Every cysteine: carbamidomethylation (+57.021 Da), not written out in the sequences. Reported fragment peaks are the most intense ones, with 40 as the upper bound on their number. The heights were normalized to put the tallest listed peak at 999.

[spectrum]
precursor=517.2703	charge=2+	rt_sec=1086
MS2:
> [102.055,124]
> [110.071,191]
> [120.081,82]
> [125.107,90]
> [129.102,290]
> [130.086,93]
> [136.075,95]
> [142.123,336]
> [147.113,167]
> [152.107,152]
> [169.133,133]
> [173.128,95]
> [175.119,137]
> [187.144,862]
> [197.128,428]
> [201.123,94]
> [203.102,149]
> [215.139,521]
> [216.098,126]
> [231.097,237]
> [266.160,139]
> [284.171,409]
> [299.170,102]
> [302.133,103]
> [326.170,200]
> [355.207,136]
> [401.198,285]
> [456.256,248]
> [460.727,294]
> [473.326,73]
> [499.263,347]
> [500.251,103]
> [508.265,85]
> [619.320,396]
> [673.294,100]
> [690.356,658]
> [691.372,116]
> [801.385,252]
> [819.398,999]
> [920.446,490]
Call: LTEAYTAHK [confident, 99%]
Elemental formula: C46H72N12O15
Precursor error: +2.0 ppm
Matched intensity: 79%
Bond coverage: 8 of 8
Measured neutral mass: 1032.526 Da
Stretches of unproven order: none
Annotated peaks: imm(E) = 102.055, imm(H) = 110.071, y1-H2O = 129.102, y1-NH3 = 130.086, imm(Y) = 136.075, y1 = 147.113, a2 = 187.144, b2-H2O = 197.128, int TE-CO = 203.102, b2 = 215.139, int TE = 231.097, y2-H2O = 266.160, y2 = 284.171, int TEA = 302.133, b3-H2O = 326.170, y3 = 355.207, y7-H2O++ = 401.198, y4 = 456.256, y8++ = 460.727, parent-H2O++ = 508.265, y5 = 619.320, y6 = 690.356, y7-H2O = 801.385, y7 = 819.398, y8 = 920.446

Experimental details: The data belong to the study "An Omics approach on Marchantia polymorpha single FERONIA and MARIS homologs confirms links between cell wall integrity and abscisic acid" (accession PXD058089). The biological source of the sample is Marchantia polymorpha. The sample: run type: fraction series; material: thallus with rhizoids; pooled conditions: Tak-1, Tak-2, Mpfer-1, Mpmri-1; extract: strong cation exchange fractionation; fraction: SCX fraction 8. Peptides were produced with trypsin as the protease. The fragmentation method was HCD, and the measurements were made on Q Exactive Plus.